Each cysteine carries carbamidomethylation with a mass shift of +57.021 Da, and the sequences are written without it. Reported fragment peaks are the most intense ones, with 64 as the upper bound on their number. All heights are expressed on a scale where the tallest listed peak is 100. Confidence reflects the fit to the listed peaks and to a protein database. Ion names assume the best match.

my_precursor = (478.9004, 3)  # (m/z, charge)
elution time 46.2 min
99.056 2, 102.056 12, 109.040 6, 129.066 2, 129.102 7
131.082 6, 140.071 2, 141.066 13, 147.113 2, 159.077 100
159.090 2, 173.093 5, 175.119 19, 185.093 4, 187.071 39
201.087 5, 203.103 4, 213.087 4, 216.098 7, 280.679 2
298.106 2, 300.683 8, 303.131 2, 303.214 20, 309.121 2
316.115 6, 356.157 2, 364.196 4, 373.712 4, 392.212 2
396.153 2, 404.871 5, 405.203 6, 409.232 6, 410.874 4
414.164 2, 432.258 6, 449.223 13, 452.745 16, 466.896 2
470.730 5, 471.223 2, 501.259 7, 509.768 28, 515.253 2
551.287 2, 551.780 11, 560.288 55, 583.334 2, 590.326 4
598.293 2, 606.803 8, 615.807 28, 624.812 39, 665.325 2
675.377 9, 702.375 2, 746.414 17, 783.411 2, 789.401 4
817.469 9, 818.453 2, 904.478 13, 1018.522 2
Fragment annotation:
| m/z | ion |
|---|---|
| 102.056 | imm(E) |
| 159.077 | a2+ |
| 173.093 | int(AE-CO) |
| 175.119 | y1+ |
| 187.071 | b2+ |
| 201.087 | int(AE) |
| 216.098 | int(TN) |
| 280.679 | y4++ |
| 298.106 | b3-H2O+ |
| 303.214 | y2+ |
| 316.115 | b3+ |
| 373.712 | y6++ |
| 432.258 | y3+ |
| 452.745 | y8++ |
| 501.259 | y9-NH3++ |
| 509.768 | y9++ |
| 551.287 | y10-H2O++ |
| 551.780 | y10-NH3++ |
| 560.288 | y10++ |
| 615.807 | y11-H2O++ |
| 624.812 | y11++ |
| 675.377 | y5+ |
| 746.414 | y6+ |
| 904.478 | y8+ |
| 1018.522 | y9+ |
Best hit: DAETNASADKEKR [98%]
Modifications: none | Molecular formula: C56H95N19O25 | Calculated monoisotopic mass: 1433.6746 Da | Precursor error: +3.3 ppm | Bonds covered: 10 of 12

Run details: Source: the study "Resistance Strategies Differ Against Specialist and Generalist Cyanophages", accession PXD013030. The protease here was trypsin. Fragmentation was carried out by HCD, with Q Exactive as the instrument.